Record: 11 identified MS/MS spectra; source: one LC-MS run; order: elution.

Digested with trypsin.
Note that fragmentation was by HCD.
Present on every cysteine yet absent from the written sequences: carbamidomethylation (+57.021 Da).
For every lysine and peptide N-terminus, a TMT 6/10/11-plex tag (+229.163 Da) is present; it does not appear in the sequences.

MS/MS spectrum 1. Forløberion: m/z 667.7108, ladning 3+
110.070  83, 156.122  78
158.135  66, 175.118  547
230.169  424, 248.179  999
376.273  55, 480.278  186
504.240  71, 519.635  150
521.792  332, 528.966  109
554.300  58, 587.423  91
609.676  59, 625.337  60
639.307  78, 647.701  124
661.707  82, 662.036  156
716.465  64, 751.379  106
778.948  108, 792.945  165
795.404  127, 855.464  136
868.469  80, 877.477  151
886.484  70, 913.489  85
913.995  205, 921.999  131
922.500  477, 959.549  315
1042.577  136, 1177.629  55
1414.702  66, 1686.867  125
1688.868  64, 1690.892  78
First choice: KEHM(+15.99)ELVSRLER
Conf.: good
Alternative assignments: none close
Molecular formula: C80[13C]8H151N23[15N]2O25S | Calculated mass: 2000.1243 Da
Fragment ions:
110.070  83 [imm. H], 156.122  78 [none]
158.135  66 [none], 175.118  547 [y1]
230.169  424 [tag ion], 248.179  999 [none]
376.273  55 [none], 480.278  186 [none]
504.240  71 [none], 519.635  150 [none]
521.792  332 [none], 528.966  109 [none]
554.300  58 [none], 587.423  91 [b1]
609.676  59 [none], 625.337  60 [none]
639.307  78 [none], 647.701  124 [none]
661.707  82 [precursor-H2O+++], 662.036  156 [precursor-NH3+++]
716.465  64 [b2], 751.379  106 [none]
778.948  108 [none], 792.945  165 [b9++]
795.404  127 [none], 855.464  136 [none]
868.469  80 [none], 877.477  151 [none]
886.484  70 [none], 913.489  85 [none]
913.995  205 [none], 921.999  131 [none]
922.500  477 [none], 959.549  315 [none]
1042.577  136 [none], 1177.629  55 [none]
1414.702  66 [y11], 1686.867  125 [none]
1688.868  64 [none], 1690.892  78 [none]

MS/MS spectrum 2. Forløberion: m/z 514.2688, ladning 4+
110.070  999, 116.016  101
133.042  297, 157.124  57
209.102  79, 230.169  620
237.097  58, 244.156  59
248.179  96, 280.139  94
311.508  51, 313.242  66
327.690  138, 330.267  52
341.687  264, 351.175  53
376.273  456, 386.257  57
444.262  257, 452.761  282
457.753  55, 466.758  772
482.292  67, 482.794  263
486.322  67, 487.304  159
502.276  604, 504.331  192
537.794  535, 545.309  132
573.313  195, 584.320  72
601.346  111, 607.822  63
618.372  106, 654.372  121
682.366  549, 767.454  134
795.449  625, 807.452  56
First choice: VDTHIHAAACMNQK
Conf.: firm
Alternative assignments: none close
Molecular formula: C81[13C]8H146N24[15N]2O25S2 | Calculated mass: 2053.0603 Da
Fragment ions:
110.070  999 [imm. H], 116.016  101 [none]
133.042  297 [imm. C(cam)], 157.124  57 [none]
209.102  79 [int HA], 230.169  620 [tag ion]
237.097  58 [none], 244.156  59 [y2-NH3++]
248.179  96 [none], 280.139  94 [int HAA]
311.508  51 [b6+++], 313.242  66 [none]
327.690  138 [none], 330.267  52 [none]
341.687  264 [b4++], 351.175  53 [int HAAA]
376.273  456 [y1], 386.257  57 [none]
444.262  257 [b2], 452.761  282 [none]
457.753  55 [b6-H2O++], 466.758  772 [b6++]
482.292  67 [none], 482.794  263 [none]
486.322  67 [y2-H2O], 487.304  159 [y2-NH3]
502.276  604 [b7++], 504.331  192 [y2]
537.794  535 [b8++], 545.309  132 [b3]
573.313  195 [b9++], 584.320  72 [none]
601.346  111 [y3-NH3], 607.822  63 [none]
618.372  106 [y3], 654.372  121 [a4]
682.366  549 [b4], 767.454  134 [a5]
795.449  625 [b5], 807.452  56 [none]

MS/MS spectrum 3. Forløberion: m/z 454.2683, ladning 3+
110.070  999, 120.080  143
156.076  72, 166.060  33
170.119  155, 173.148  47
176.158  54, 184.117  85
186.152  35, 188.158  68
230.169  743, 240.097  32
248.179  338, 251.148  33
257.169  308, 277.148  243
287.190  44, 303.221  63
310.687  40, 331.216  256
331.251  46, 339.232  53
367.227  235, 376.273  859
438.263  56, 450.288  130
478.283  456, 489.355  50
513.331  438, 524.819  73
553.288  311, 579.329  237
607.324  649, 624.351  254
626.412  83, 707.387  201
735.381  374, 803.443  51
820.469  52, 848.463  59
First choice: TFEQLHK
Conf.: firm
Alternative assignments: none close
Molecular formula: C57[13C]8H103N13[15N]2O16 | Calculated mass: 1359.7916 Da
Fragment ions:
110.070  999 [imm. H], 120.080  143 [imm. F]
156.076  72 [none], 166.060  33 [none]
170.119  155 [none], 173.148  47 [none]
176.158  54 [none], 184.117  85 [none]
186.152  35 [none], 188.158  68 [none]
230.169  743 [tag ion], 240.097  32 [none]
248.179  338 [none], 251.148  33 [int LH]
257.169  308 [y2++], 277.148  243 [none]
287.190  44 [none], 303.221  63 [a1]
310.687  40 [none], 331.216  256 [b1]
331.251  46 [none], 339.232  53 [none]
367.227  235 [none], 376.273  859 [y1]
438.263  56 [none], 450.288  130 [a2]
478.283  456 [b2], 489.355  50 [none]
513.331  438 [y2], 524.819  73 [none]
553.288  311 [none], 579.329  237 [a3]
607.324  649 [b3], 624.351  254 [none]
626.412  83 [y3], 707.387  201 [a4]
735.381  374 [b4], 803.443  51 [none]
820.469  52 [a5], 848.463  59 [b5]

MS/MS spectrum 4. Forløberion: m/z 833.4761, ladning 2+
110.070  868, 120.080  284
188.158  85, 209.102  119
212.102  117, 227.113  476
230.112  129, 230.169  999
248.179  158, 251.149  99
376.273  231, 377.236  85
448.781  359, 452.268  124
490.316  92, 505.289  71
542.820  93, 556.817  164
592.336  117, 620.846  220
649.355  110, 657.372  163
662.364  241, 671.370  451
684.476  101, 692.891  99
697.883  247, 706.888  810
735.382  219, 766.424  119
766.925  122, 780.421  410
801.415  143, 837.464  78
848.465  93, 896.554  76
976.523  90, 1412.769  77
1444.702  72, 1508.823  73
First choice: FQTEIQTVNK
Conf.: good
Alternative assignments: none close
Molecular formula: C69[13C]8H126N16[15N]2O22 | Calculated mass: 1664.9503 Da
Fragment ions:
110.070  868 [none], 120.080  284 [imm. F]
188.158  85 [none], 209.102  119 [none]
212.102  117 [none], 227.113  476 [none]
230.112  129 [none], 230.169  999 [tag ion]
248.179  158 [none], 251.149  99 [none]
376.273  231 [y1], 377.236  85 [b1]
448.781  359 [none], 452.268  124 [none]
490.316  92 [y2], 505.289  71 [b2]
542.820  93 [none], 556.817  164 [none]
592.336  117 [none], 620.846  220 [none]
649.355  110 [none], 657.372  163 [none]
662.364  241 [none], 671.370  451 [none]
684.476  101 [none], 692.891  99 [none]
697.883  247 [none], 706.888  810 [none]
735.382  219 [b4], 766.424  119 [none]
766.925  122 [none], 780.421  410 [none]
801.415  143 [none], 837.464  78 [none]
848.465  93 [b5], 896.554  76 [none]
976.523  90 [b6], 1412.769  77 [none]
1444.702  72 [none], 1508.823  73 [none]

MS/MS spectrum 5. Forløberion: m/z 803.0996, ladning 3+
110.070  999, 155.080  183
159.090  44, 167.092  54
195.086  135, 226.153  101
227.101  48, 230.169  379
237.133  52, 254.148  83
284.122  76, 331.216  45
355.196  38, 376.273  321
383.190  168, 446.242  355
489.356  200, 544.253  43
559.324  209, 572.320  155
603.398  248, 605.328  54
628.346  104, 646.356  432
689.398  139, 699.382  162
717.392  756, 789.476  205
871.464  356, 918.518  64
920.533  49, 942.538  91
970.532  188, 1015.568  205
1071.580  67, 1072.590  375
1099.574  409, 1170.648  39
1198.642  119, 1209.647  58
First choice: TDISAPGVEVHGPEWNLK
Conf.: firm
Alternative assignments: none close
Molecular formula: C103[13C]8H173N25[15N]2O32 | Calculated mass: 2406.2949 Da
Fragment ions:
110.070  999 [imm. H], 155.080  183 [int PG]
159.090  44 [imm. W], 167.092  54 [int HG-CO]
195.086  135 [int HG], 226.153  101 [none]
227.101  48 [int PE], 230.169  379 [tag ion]
237.133  52 [int VH], 254.148  83 [int PGV]
284.122  76 [int GPE], 331.216  45 [b1]
355.196  38 [none], 376.273  321 [y1]
383.190  168 [int PGVE], 446.242  355 [b2]
489.356  200 [y2], 544.253  43 [none]
559.324  209 [b3], 572.320  155 [none]
603.398  248 [y3], 605.328  54 [y8++]
628.346  104 [b4-H2O], 646.356  432 [b4]
689.398  139 [a5], 699.382  162 [b5-H2O]
717.392  756 [b5], 789.476  205 [y4]
871.464  356 [b7], 918.518  64 [y5]
920.533  49 [none], 942.538  91 [a8]
970.532  188 [b8], 1015.568  205 [y6]
1071.580  67 [a9], 1072.590  375 [y7]
1099.574  409 [b9], 1170.648  39 [a10]
1198.642  119 [b10], 1209.647  58 [y8]

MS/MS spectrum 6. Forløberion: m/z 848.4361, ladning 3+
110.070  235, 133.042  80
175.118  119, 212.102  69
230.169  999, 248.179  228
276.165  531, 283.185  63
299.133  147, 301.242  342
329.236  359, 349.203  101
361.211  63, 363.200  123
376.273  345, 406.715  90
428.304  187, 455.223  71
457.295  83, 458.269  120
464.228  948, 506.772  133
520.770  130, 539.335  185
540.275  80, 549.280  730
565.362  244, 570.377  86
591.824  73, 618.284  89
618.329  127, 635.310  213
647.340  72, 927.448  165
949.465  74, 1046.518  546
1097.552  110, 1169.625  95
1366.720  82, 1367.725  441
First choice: VVHCSDLGLTSVPSNIPFDTR
Conf.: firm
Alternative assignments: none close
Molecular formula: C108[13C]4H180N29[15N]O35S | Calculated mass: 2542.3053 Da
Fragment ions:
110.070  235 [imm. H], 133.042  80 [imm. C(cam)]
175.118  119 [y1], 212.102  69 [none]
230.169  999 [tag ion], 248.179  228 [none]
276.165  531 [y2], 283.185  63 [b3++]
299.133  147 [int PSN], 301.242  342 [a1]
329.236  359 [b1], 349.203  101 [none]
361.211  63 [none], 363.200  123 [b4++]
376.273  345 [none], 406.715  90 [b5++]
428.304  187 [b2], 455.223  71 [b6-H2O++]
457.295  83 [none], 458.269  120 [none]
464.228  948 [b6++], 506.772  133 [none]
520.770  130 [b7++], 539.335  185 [none]
540.275  80 [b8-H2O++], 549.280  730 [b8++]
565.362  244 [b3], 570.377  86 [none]
591.824  73 [none], 618.284  89 [y5-NH3]
618.329  127 [none], 635.310  213 [y5]
647.340  72 [b10-H2O++], 927.448  165 [b6]
949.465  74 [y8], 1046.518  546 [y9]
1097.552  110 [b8], 1169.625  95 [none]
1366.720  82 [none], 1367.725  441 [none]

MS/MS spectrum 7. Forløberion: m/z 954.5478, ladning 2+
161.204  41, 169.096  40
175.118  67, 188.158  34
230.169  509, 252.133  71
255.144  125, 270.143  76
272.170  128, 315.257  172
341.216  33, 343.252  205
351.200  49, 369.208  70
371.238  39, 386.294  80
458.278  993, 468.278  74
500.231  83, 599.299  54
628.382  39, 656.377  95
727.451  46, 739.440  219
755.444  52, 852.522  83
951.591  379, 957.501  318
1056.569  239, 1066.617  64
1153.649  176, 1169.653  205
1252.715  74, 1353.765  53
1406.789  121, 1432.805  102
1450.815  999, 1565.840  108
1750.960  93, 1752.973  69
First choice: LDPTVSDVIPATVVPR
Conf.: firm
Alternative assignments: none close
Molecular formula: C83[13C]4H147N20[15N]O26 | Calculated mass: 1907.0931 Da
Fragment ions:
161.204  41 [none], 169.096  40 [int PA]
175.118  67 [y1], 188.158  34 [none]
230.169  509 [tag ion], 252.133  71 [int PAT-H2O]
255.144  125 [y2-NH3], 270.143  76 [int PAT]
272.170  128 [y2], 315.257  172 [a1]
341.216  33 [none], 343.252  205 [b1]
351.200  49 [none], 369.208  70 [int PATV]
371.238  39 [y3], 386.294  80 [none]
458.278  993 [b2], 468.278  74 [int PATVV]
500.231  83 [int PTVSD], 599.299  54 [int PTVSDV]
628.382  39 [a4], 656.377  95 [b4]
727.451  46 [a5], 739.440  219 [y7]
755.444  52 [b5], 852.522  83 [y8]
951.591  379 [y9], 957.501  318 [b7]
1056.569  239 [b8], 1066.617  64 [y10]
1153.649  176 [y11], 1169.653  205 [b9]
1252.715  74 [y12], 1353.765  53 [y13]
1406.789  121 [none], 1432.805  102 [y14-H2O]
1450.815  999 [y14], 1565.840  108 [y15]
1750.960  93 [none], 1752.973  69 [none]

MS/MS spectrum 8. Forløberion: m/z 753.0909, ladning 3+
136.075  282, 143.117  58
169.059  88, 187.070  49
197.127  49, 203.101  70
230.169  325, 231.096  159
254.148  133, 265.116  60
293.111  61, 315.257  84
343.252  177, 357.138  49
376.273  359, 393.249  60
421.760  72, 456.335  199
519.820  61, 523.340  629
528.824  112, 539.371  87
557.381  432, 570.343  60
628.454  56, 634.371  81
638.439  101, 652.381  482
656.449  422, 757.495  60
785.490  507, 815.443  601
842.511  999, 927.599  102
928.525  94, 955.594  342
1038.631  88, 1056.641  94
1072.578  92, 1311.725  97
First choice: ILTVEGLTEGSLYEFK
Conf.: firm
Alternative assignments: none close
Molecular formula: C99[13C]8H171N19[15N]2O31 | Calculated mass: 2256.2659 Da
Fragment ions:
136.075  282 [imm. Y], 143.117  58 [none]
169.059  88 [int EG-H2O], 187.070  49 [int EG]
197.127  49 [none], 203.101  70 [int TE-CO]
230.169  325 [tag ion], 231.096  159 [int TE]
254.148  133 [none], 265.116  60 [int YE-CO]
293.111  61 [int YE], 315.257  84 [a1]
343.252  177 [b1], 357.138  49 [none]
376.273  359 [y1], 393.249  60 [none]
421.760  72 [none], 456.335  199 [b2]
519.820  61 [none], 523.340  629 [y2]
528.824  112 [none], 539.371  87 [b3-H2O]
557.381  432 [b3], 570.343  60 [none]
628.454  56 [a4], 634.371  81 [y3-H2O]
638.439  101 [b4-H2O], 652.381  482 [y3]
656.449  422 [b4], 757.495  60 [a5]
785.490  507 [b5], 815.443  601 [y4]
842.511  999 [b6], 927.599  102 [a7]
928.525  94 [y5], 955.594  342 [b7]
1038.631  88 [b8-H2O], 1056.641  94 [b8]
1072.578  92 [y7], 1311.725  97 [b11-H2O]

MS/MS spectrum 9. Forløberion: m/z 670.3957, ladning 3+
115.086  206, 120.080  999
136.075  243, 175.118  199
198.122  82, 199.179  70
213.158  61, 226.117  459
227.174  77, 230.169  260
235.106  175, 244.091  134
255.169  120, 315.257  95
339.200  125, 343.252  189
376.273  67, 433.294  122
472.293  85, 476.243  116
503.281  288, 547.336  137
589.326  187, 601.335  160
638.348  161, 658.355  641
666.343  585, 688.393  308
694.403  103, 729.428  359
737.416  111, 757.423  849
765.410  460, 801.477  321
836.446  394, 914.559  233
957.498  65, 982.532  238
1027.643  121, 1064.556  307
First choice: IEEGVPQLLIVLTAER
Conf.: firm
Alternative assignments: none close
Molecular formula: C88[13C]4H158N21[15N]O27 | Calculated mass: 2008.1771 Da
Fragment ions:
115.086  206 [none], 120.080  999 [none]
136.075  243 [none], 175.118  199 [y1]
198.122  82 [none], 199.179  70 [none]
213.158  61 [none], 226.117  459 [none]
227.174  77 [none], 230.169  260 [tag ion]
235.106  175 [none], 244.091  134 [none]
255.169  120 [none], 315.257  95 [a1]
339.200  125 [int PQL], 343.252  189 [b1]
376.273  67 [none], 433.294  122 [none]
472.293  85 [b2], 476.243  116 [y4]
503.281  288 [none], 547.336  137 [none]
589.326  187 [y5], 601.335  160 [b3]
638.348  161 [none], 658.355  641 [b4]
666.343  585 [none], 688.393  308 [y6]
694.403  103 [none], 729.428  359 [a5]
737.416  111 [none], 757.423  849 [b5]
765.410  460 [none], 801.477  321 [y7]
836.446  394 [none], 914.559  233 [y8]
957.498  65 [none], 982.532  238 [b7]
1027.643  121 [y9], 1064.556  307 [none]

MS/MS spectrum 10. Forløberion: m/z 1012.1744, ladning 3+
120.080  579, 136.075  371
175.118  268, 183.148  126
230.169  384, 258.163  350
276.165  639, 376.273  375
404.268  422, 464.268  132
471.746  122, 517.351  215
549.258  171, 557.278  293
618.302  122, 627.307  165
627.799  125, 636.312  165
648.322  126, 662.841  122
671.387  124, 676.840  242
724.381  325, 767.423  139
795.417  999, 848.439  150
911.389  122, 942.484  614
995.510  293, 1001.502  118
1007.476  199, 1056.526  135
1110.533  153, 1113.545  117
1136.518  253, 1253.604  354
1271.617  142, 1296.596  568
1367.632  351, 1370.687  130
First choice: FSPYAFNGGTVLAIAGEDFSIVASDTR
Conf.: firm
Alternative assignments: none close
Molecular formula: C135[13C]4H209N32[15N]O43 | Calculated mass: 3033.5287 Da
Fragment ions:
120.080  579 [imm. F], 136.075  371 [imm. Y]
175.118  268 [y1], 183.148  126 [none]
230.169  384 [tag ion], 258.163  350 [none]
276.165  639 [y2], 376.273  375 [none]
404.268  422 [none], 464.268  132 [b2]
471.746  122 [none], 517.351  215 [none]
549.258  171 [y5], 557.278  293 [none]
618.302  122 [none], 627.307  165 [none]
627.799  125 [none], 636.312  165 [none]
648.322  126 [y6], 662.841  122 [none]
671.387  124 [none], 676.840  242 [none]
724.381  325 [b4], 767.423  139 [a5]
795.417  999 [b5], 848.439  150 [y8]
911.389  122 [none], 942.484  614 [b6]
995.510  293 [y9], 1001.502  118 [none]
1007.476  199 [none], 1056.526  135 [b7]
1110.533  153 [y10], 1113.545  117 [b8]
1136.518  253 [none], 1253.604  354 [b10-H2O]
1271.617  142 [b10], 1296.596  568 [y12]
1367.632  351 [y13], 1370.687  130 [b11]

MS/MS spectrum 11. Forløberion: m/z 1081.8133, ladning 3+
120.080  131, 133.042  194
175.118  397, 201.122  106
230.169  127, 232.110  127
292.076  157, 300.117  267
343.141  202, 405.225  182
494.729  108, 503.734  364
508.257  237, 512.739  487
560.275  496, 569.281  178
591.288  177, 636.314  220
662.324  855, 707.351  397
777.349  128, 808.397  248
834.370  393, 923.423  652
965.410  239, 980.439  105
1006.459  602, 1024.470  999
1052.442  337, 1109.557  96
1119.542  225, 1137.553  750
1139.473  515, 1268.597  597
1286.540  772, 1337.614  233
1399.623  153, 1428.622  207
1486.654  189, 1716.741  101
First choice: YDQATDTIMCVTESIFSSMGDAGEMVR
Conf.: firm
Alternative assignments: none close
Molecular formula: C132[13C]4H216N33[15N]O49S4 | Calculated mass: 3242.4443 Da
Fragment ions:
120.080  131 [imm. F], 133.042  194 [imm. C(cam)]
175.118  397 [y1], 201.122  106 [int VT]
230.169  127 [tag ion], 232.110  127 [none]
292.076  157 [int MC], 300.117  267 [none]
343.141  202 [none], 405.225  182 [y3]
494.729  108 [none], 503.734  364 [none]
508.257  237 [b2], 512.739  487 [none]
560.275  496 [none], 569.281  178 [none]
591.288  177 [y5], 636.314  220 [b3]
662.324  855 [y6], 707.351  397 [b4]
777.349  128 [y7], 808.397  248 [b5]
834.370  393 [y8], 923.423  652 [b6]
965.410  239 [y9], 980.439  105 [none]
1006.459  602 [b7-H2O], 1024.470  999 [b7]
1052.442  337 [y10], 1109.557  96 [a8]
1119.542  225 [b8-H2O], 1137.553  750 [b8]
1139.473  515 [y11], 1268.597  597 [b9]
1286.540  772 [y12], 1337.614  233 [none]
1399.623  153 [y13], 1428.622  207 [b10]
1486.654  189 [y14], 1716.741  101 [y16]